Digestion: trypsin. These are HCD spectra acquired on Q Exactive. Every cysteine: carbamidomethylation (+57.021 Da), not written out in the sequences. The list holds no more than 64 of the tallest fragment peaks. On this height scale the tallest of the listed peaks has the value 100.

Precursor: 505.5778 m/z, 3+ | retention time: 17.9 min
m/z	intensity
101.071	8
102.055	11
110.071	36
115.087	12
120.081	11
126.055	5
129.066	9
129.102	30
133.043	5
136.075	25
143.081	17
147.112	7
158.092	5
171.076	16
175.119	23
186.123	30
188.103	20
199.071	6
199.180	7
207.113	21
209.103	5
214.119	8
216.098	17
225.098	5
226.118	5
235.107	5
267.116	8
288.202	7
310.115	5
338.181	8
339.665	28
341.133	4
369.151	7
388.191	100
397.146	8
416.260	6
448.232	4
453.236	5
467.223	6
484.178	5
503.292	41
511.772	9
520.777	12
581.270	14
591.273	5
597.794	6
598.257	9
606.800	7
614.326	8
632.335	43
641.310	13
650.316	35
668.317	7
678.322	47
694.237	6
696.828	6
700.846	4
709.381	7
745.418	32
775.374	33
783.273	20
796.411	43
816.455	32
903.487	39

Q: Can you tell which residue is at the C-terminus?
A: Residue: arginine (R).

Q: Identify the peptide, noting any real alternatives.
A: NTSGDHSALESQIR (99%)

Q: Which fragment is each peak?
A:
101.07: imm(Q)
102.06: imm(E)
110.07: imm(H)
158.09: y1-17
175.12: y1
188.10: a2
199.07: b2-17
216.10: b2
288.20: y2
310.12: int GDH
341.13: b7-18^2+
397.15: int SGDH
416.26: y3
503.29: y4
511.77: y9-18^2+
520.78: y9^2+
597.79: y11-18^2+
606.80: y11^2+
614.33: y5-18
632.34: y5
641.31: y12-18^2+
650.32: y12^2+
700.85: y13^2+
745.42: y6
816.46: y7
903.49: y8

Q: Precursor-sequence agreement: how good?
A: With a calculated m/z of 505.5780, the error comes to -0.3 ppm.

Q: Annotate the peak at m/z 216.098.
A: Peak at m/z 216.098, assigned b2: the first 2 residues (NT), charge 1+.